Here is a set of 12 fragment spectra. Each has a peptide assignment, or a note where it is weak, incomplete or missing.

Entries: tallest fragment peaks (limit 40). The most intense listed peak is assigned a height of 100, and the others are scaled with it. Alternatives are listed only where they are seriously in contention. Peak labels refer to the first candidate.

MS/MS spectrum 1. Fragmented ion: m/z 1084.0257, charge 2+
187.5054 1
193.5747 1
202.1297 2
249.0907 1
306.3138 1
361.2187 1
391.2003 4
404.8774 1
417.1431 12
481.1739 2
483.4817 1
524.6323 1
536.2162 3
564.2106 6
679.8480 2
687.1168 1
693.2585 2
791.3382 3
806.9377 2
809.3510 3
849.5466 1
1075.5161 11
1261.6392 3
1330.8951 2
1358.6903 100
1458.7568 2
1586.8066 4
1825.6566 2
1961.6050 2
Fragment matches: y13 at 1358.6903; b4-NH3 at 417.1431; p-NH3++ at 1075.5161; b5-NH3 at 564.2106; y15 at 1586.8066; b7 at 809.3510; b7-H2O at 791.3382; y12 at 1261.6392; b6-NH3 at 693.2585; internal M[Oxidation]GFE at 481.1739; y13++ at 679.8480; internal TM[Oxidation] at 249.0907; y3 at 361.2187
Peptide: QTM[Oxidation]GFEVPGLTSEENGLSVR, 0.60 / other, 0.40

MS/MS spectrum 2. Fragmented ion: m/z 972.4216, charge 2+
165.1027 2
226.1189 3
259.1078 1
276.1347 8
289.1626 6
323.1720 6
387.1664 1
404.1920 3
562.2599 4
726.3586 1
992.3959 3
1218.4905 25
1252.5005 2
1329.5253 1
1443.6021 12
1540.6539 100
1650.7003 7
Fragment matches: b14 at 1540.6539; y12 at 1218.4905; y14 at 1443.6021; b2 at 276.1347; y16-H2O at 1650.7003; y3 at 289.1626; internal QPP at 323.1720; y6 at 562.2599; y10 at 992.3959; b3 at 404.1920; internal QP at 226.1189; b2-NH3 at 259.1078; b6 at 726.3586; y13-NH3 at 1329.5253; b3-NH3 at 387.1664
Peptide: FQQPPQPEGEEDASDGGR, 0.90
Source protein: RNA cytosine C(5)-methyltransferase NSUN2 (Nsun2, Q1HFZ0)
Residues: 10-27
Species: Mus musculus

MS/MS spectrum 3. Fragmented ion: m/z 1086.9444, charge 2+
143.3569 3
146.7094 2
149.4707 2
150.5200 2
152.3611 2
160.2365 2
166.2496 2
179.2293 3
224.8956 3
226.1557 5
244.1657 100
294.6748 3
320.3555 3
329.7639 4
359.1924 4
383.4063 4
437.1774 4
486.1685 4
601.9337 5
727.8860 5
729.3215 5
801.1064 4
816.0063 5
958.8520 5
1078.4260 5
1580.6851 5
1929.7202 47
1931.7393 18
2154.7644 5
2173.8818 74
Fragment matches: y2 at 244.1657; b19 at 1929.7202; p-NH3++ at 1078.4260; y2-H2O at 226.1557; y19-NH3++ at 958.8520; y3 at 359.1924
Peptide: [Gln->pyro-Glu]-QKANEEDEQEEGGDGASGDPK, 0.60 / other, 0.40

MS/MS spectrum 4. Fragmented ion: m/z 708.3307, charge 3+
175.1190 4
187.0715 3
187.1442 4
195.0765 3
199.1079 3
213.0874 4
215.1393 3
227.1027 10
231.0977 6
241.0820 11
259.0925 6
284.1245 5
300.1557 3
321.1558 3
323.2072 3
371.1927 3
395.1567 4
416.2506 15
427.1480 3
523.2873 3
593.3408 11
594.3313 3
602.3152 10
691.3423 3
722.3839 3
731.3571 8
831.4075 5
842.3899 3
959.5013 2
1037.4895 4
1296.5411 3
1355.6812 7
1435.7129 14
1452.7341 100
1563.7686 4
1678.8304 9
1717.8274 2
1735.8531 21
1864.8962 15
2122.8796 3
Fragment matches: y14 at 1452.7341; y17 at 1735.8531; y18 at 1864.8962; y4 at 416.2506; y14-NH3 at 1435.7129; b2-H2O at 241.0820; internal PE at 227.1027; y6 at 602.3152; y16 at 1678.8304; y7 at 731.3571; y13 at 1355.6812; a2 at 231.0977; b2 at 259.0925; internal EGP at 284.1245; y16-NH3++ at 831.4075; y15-H2O at 1563.7686; internal PPK at 323.2072; internal PPKAE at 523.2873; b4-H2O at 427.1480; internal EG at 187.0715; internal PT at 199.1079; y8-NH3 at 842.3899; y17-H2O at 1717.8274
Peptide: EEEGPEPPKAEAQEGEPTAK, 0.90
Source protein: Peptidyl-prolyl cis-trans isomerase E (Ppie, Q9QZH3)
Residues: 115-134
Species: Mus musculus

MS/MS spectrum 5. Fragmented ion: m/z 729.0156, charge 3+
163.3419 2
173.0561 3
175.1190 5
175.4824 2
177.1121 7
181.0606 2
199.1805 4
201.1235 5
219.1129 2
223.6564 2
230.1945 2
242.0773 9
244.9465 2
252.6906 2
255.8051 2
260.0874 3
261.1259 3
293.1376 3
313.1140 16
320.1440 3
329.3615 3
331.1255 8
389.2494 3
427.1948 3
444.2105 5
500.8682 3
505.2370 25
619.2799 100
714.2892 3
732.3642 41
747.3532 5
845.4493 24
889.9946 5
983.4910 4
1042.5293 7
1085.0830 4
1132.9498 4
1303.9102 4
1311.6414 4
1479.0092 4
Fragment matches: y6 at 619.2799; y7 at 732.3642; y5 at 505.2370; y8 at 845.4493; b4-H2O at 313.1140; b3-H2O at 242.0773; b4 at 331.1255; y10-CH4SO at 1042.5293; b5 at 444.2105; y1 at 175.1190; b2 at 173.0561; b3 at 260.0874; internal M[Oxidation]L at 261.1259; internal FA at 219.1129
Peptide: GDSALFAVNGFNM[Oxidation]LINGGSER, 0.90
Source protein: Microtubule-associated protein 1B (Map1b, P14873)
Residues: 270-290
Species: Mus musculus

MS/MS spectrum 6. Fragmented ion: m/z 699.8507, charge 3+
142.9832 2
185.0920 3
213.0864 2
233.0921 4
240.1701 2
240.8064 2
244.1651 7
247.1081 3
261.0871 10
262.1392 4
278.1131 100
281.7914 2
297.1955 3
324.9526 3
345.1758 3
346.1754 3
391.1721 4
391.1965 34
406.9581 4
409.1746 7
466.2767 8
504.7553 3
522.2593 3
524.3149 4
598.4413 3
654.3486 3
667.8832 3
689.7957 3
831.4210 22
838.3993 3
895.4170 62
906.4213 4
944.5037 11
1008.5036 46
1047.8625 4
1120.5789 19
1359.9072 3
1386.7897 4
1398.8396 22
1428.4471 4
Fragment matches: -
Peptide: no reliable match

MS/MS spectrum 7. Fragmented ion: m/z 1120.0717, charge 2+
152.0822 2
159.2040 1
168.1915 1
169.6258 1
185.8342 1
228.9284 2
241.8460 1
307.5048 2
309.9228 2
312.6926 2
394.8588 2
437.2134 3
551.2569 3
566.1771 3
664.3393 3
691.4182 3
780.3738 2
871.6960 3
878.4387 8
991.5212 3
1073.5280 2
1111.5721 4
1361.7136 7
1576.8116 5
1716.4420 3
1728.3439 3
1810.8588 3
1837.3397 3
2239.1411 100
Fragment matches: -
Peptide: none found

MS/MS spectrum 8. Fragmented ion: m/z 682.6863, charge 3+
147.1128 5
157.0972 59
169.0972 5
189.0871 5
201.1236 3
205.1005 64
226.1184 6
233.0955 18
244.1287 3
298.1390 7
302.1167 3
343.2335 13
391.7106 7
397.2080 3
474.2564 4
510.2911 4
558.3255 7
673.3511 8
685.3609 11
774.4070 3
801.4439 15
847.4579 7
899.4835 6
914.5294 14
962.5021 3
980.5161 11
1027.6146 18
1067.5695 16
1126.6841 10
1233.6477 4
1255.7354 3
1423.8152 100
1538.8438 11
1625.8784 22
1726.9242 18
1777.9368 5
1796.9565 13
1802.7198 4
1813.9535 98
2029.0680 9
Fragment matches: -
Peptide: no reliable match

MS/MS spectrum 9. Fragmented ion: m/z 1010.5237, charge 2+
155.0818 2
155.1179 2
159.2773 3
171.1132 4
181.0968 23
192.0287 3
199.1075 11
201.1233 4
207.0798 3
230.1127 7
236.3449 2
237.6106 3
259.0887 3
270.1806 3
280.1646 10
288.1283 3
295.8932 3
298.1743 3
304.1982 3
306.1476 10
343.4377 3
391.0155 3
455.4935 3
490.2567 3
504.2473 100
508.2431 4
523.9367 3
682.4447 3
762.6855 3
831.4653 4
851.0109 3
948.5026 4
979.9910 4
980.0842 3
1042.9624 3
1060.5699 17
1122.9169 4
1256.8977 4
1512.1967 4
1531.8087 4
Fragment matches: -
Peptide: unassigned

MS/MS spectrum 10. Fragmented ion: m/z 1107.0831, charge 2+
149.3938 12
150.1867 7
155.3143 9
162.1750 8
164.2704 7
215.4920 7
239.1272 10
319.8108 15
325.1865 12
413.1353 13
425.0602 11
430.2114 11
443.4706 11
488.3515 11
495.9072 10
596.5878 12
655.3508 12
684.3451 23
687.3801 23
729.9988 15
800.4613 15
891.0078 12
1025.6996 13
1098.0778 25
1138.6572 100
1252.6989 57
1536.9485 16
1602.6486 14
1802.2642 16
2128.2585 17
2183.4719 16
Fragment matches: -
Peptide: unknown

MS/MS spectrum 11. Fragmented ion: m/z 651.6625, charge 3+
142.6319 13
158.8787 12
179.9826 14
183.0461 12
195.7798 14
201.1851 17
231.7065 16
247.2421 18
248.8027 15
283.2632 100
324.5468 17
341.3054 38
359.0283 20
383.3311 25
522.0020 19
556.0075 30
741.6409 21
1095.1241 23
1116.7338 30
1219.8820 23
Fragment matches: -
Peptide: no peptide assigned

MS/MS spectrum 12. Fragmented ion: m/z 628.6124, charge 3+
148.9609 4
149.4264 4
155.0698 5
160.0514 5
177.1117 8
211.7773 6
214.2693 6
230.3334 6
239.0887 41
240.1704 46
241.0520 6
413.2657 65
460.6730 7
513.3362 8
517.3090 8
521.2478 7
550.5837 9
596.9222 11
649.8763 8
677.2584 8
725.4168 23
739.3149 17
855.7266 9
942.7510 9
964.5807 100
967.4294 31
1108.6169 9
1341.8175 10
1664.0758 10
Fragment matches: -
Peptide: no confident match

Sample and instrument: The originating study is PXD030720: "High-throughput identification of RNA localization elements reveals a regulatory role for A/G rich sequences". Species of origin: Mus musculus. Proteolytic enzyme: trypsin. Acquisition instrument: Q Exactive HF. Note that fragments of known charge are reported as if singly charged.